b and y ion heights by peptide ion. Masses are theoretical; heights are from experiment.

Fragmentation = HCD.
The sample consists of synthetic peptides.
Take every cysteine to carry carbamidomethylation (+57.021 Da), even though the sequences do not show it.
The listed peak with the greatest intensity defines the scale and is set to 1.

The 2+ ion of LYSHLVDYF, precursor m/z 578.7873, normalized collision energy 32
166.09	1.000 y1
277.15	0.050 b2
329.15	0.210 y2
414.72	0.050 b7++
501.25	0.350 b4
614.33	0.400 b5
713.40	0.240 b6
793.39	0.020 y6
828.43	0.850 b7
880.42	0.060 y7
991.49	0.150 b8
1043.48	0.020 y8

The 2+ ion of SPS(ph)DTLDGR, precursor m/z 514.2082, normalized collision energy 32
175.12	0.120 y1
185.09	0.330 b2
232.14	1.000 y2
347.17	0.300 y3
460.25	0.360 y4
561.30	0.650 y5
676.33	0.690 y6

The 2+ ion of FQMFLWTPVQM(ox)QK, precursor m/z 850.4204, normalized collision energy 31
147.11	0.020 y1
275.17	0.020 y2
276.13	1.000 b2
407.17	0.440 b3
422.21	0.130 y3
550.27	0.130 y4
554.24	0.110 b4
649.33	0.030 y5
667.33	0.070 b5
746.39	0.810 y6
847.43	0.520 y7
853.41	0.060 b6
954.45	0.040 b7
1033.51	0.510 y8
1146.60	0.210 y9
1293.67	0.120 y10
1424.71	0.100 y11

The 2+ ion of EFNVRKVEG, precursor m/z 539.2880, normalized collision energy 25
205.08	0.210 y2
277.12	0.210 b2
304.15	0.130 y3
391.16	0.130 b3
401.23	0.320 y7++
432.25	0.120 y4
437.25	0.860 b7++
474.77	0.770 y8++
490.23	0.060 b4
501.77	1.000 b8++
588.35	0.330 y5
646.33	0.080 b5
687.41	0.230 y6
774.43	0.350 b6
801.46	0.690 y7
873.49	0.550 b7